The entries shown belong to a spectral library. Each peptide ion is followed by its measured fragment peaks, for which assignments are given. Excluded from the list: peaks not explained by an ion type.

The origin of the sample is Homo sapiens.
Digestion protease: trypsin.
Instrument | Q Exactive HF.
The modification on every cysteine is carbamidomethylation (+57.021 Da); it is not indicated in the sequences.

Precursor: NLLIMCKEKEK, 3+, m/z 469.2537
102.055, 634 [E immonium]
104.053, 207 [M immonium]
129.102, 10000 [y1-18]
130.086, 2054 [y1-17]
147.113, 1703 [y1]
258.144, 1256 [y2-18]
276.156, 1011 [y2]
331.196, 197 [y5^2]
369.175, 210 [internal EKE-18]
386.242, 505 [y3-18]
387.185, 230 [internal EKE]
404.250, 559 [y3]
437.234, 228 [b7^2]
463.248, 1088 [precursor-18^3]
463.582, 2122 [precursor-17^3]
492.752, 509 [b8-18^2]
493.247, 284 [b8-17^2]
501.754, 687 [b8^2]
515.285, 905 [y4-18]
533.295, 1015 [y4]
557.285, 274 [b9-17^2]
565.802, 775 [b9^2]
621.318, 1093 [b10-18^2]
630.322, 918 [b10^2]
661.381, 801 [y5]
717.370, 606 [a6]
728.337, 592 [b6-17]
745.367, 1486 [b6]
873.458, 637 [b7]
1002.496, 725 [b8]
Assignment confidence: fairly confident